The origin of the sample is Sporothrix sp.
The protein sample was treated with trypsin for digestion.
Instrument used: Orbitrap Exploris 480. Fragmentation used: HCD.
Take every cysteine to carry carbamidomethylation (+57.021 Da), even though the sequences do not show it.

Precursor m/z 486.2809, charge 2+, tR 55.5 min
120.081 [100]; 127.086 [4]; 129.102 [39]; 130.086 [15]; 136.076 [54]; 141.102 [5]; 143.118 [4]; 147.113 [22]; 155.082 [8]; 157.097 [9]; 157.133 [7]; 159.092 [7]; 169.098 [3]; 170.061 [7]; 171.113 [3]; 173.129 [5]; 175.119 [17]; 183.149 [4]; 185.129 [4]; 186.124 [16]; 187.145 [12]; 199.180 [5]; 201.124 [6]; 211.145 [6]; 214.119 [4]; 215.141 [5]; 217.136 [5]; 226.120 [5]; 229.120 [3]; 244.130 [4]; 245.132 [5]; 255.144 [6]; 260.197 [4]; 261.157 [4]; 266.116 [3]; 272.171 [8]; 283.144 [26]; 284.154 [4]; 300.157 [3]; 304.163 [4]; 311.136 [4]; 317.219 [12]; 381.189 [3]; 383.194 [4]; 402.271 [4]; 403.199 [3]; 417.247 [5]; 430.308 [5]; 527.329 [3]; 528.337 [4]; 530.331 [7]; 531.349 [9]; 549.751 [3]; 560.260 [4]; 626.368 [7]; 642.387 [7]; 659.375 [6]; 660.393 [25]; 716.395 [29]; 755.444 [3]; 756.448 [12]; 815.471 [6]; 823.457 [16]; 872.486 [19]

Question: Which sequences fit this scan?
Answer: VGVGEILER
Confidence in the match: 99%
Lower-ranked matches: none in contention

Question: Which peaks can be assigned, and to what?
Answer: y1 at 175.119; y2 at 304.163; y3 at 417.247; y4 at 530.331; y5 at 659.375; y6 at 716.395; y7 at 815.471; y8 at 872.486; b2 at 157.097; a2 at 129.102; int(GVG) at 214.119; int(GEI) at 300.157